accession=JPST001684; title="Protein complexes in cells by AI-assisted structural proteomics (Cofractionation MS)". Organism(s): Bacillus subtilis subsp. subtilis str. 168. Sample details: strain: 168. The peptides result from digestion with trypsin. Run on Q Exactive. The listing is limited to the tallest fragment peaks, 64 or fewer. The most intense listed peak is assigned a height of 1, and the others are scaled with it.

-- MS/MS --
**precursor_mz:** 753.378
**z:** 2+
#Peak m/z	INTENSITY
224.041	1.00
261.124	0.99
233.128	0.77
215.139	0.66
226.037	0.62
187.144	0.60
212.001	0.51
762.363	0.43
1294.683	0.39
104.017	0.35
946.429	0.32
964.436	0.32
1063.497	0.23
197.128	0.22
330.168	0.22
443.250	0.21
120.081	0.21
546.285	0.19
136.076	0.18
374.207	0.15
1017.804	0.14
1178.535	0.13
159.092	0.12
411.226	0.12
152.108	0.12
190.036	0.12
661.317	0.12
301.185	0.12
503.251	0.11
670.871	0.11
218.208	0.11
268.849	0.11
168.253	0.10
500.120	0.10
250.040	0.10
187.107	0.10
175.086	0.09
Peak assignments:
159.092 → immonium W
187.144 → a2
197.128 → b2-H2O
215.139 → b2
301.185 → y3
330.168 → internal TLD
443.250 → b4
546.285 → y6
661.317 → y7
762.363 → y8
946.429 → y9-H2O
964.436 → y9
1063.497 → y10
1178.535 → y11
Call: LTLDVW(+15.99)TDGSTGPK
Assignment confidence: 90%
Backbone bonds with an ion: 8 of 13 | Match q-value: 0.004 | Protein match: DNA-directed RNA polymerase subunit alpha (rpoA, P20429) | Species: Bacillus subtilis | Observed mass: 1504.741 Da | Order not fixed by the main ion series: L1-T2, G9-T11, G12-K14